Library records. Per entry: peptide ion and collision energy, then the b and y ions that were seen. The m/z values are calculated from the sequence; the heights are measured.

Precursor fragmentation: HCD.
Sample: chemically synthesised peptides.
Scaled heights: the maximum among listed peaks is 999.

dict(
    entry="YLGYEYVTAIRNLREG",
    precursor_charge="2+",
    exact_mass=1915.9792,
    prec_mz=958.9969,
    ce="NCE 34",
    peakList=[(277.155,644,"b2"),(334.176,999,"b3"),(361.183,139,"y3"),(474.267,239,"y4"),(588.310,346,"y5"),(626.282,162,"b5"),(646.359,767,"y11^2"),(710.881,143,"y12^2"),(789.345,125,"b6"),(792.412,164,"y13^2"),(820.923,271,"y14^2"),(856.960,299,"b14^2"),(877.465,287,"y15^2"),(921.481,160,"b15^2"),(928.532,88,"y8"),(1029.580,184,"y9"),(1291.712,102,"y11"),(1329.684,110,"b11"),(1420.754,146,"y12")]
)

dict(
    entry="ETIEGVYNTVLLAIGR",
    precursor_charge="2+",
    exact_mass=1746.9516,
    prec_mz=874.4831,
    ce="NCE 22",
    peakList=[(175.119,38,"y1"),(231.098,92,"b2"),(232.140,634,"y2"),(344.182,110,"b3"),(345.224,317,"y3"),(416.262,546,"y4"),(473.224,243,"b4"),(529.346,294,"y5"),(530.246,119,"b5"),(629.314,380,"b6"),(638.375,14,"y12^2"),(642.430,330,"y6"),(702.896,125,"y13^2"),(741.498,150,"y7"),(759.438,234,"y14^2"),(792.377,96,"b7"),(842.546,189,"y8"),(906.420,40,"b8"),(956.589,378,"y9"),(1007.468,42,"b9"),(1106.536,64,"b10"),(1119.652,999,"y10"),(1218.720,126,"y11"),(1275.742,418,"y12"),(1332.705,71,"b12"),(1403.742,66,"b13"),(1404.785,241,"y13"),(1516.826,54,"b14"),(1517.869,62,"y14")]
)

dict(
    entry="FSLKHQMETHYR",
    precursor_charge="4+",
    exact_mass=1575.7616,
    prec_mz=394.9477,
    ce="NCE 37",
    peakList=[(175.119,999,"y1"),(235.108,21,"b2"),(238.124,340,"y3^2"),(288.648,175,"y4^2"),(322.148,27,"y7^3"),(338.182,761,"y2"),(367.835,92,"y8^3"),(475.241,401,"y3"),(551.248,197,"y8^2"),(576.289,490,"y4"),(705.331,315,"y5"),(836.372,439,"y6"),(964.431,313,"y7"),(1101.489,44,"y8")]
)

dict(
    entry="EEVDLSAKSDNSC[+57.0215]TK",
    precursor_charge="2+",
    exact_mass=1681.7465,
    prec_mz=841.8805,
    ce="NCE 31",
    peakList=[(147.113,105,"y1"),(248.160,162,"y2"),(259.092,551,"b2"),(358.161,111,"b3"),(408.191,117,"y3"),(473.188,285,"b4"),(495.223,97,"y4"),(549.248,109,"y10^2"),(586.272,114,"b5"),(605.790,439,"y11^2"),(609.266,270,"y5"),(663.304,427,"y12^2"),(673.304,46,"b6"),(712.838,618,"y13^2"),(724.293,133,"y6"),(777.359,213,"y14^2"),(811.325,710,"y7"),(939.420,440,"y8"),(1010.457,539,"y9"),(1074.495,100,"b10"),(1097.489,999,"y10"),(1210.573,236,"y11"),(1325.600,328,"y12"),(1424.669,48,"y13")]
)

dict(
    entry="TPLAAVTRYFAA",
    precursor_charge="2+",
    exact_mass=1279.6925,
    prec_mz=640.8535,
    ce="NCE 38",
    peakList=[(161.092,55,"y2"),(199.108,409,"b2"),(308.160,11,"y3"),(312.192,300,"b3"),(383.229,165,"b4"),(405.745,36,"b8^2"),(454.266,55,"b5"),(471.224,9,"y4"),(487.277,16,"b9^2"),(553.334,13,"b6"),(590.330,13,"y11^2"),(627.325,67,"y5"),(728.373,254,"y6"),(827.441,352,"y7"),(898.478,706,"y8"),(969.515,999,"y9"),(973.547,18,"b9"),(1082.599,466,"y10"),(1120.615,13,"b10"),(1179.652,43,"y11")]
)

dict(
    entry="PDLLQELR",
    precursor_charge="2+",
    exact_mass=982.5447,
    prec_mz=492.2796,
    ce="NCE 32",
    peakList=[(175.119,161,"y1"),(213.087,999,"b2"),(273.156,3,"y4^2"),(288.203,315,"y2"),(326.171,517,"b3"),(329.698,6,"y5^2"),(386.240,6,"y6^2"),(417.246,164,"y3"),(439.255,53,"b4"),(545.304,647,"y4"),(567.314,20,"b5"),(658.388,665,"y5"),(696.356,19,"b6"),(771.472,713,"y6"),(809.440,4,"b7"),(886.499,913,"y7")]
)

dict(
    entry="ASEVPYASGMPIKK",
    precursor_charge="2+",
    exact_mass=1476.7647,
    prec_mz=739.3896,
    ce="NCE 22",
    peakList=[(147.113,30,"y1"),(159.076,46,"b2"),(275.208,18,"y2"),(288.119,443,"b3"),(387.187,381,"b4"),(484.240,19,"b5"),(485.345,85,"y4"),(546.299,601,"y10^2"),(595.834,144,"y11^2"),(647.304,17,"b6"),(660.355,49,"y12^2"),(673.407,35,"y6"),(703.871,25,"y13^2"),(718.341,38,"b7"),(760.439,73,"y7"),(805.373,17,"b8"),(831.476,55,"y8"),(993.435,38,"b10"),(1091.592,999,"y10"),(1190.660,17,"y11"),(1203.571,14,"b12"),(1319.703,8,"y12"),(1331.666,13,"b13")]
)

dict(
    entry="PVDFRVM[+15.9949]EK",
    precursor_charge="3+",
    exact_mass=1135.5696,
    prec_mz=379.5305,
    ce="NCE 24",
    peakList=[(147.113,65,"y1"),(197.128,107,"b2"),(308.166,13,"b5^2"),(312.155,336,"b3"),(357.700,9,"b6^2"),(413.218,999,"y6^2"),(431.218,46,"b7^2"),(470.731,719,"y7^2"),(495.739,61,"b8^2"),(520.266,866,"y8^2"),(522.259,10,"y4"),(615.325,17,"b5")]
)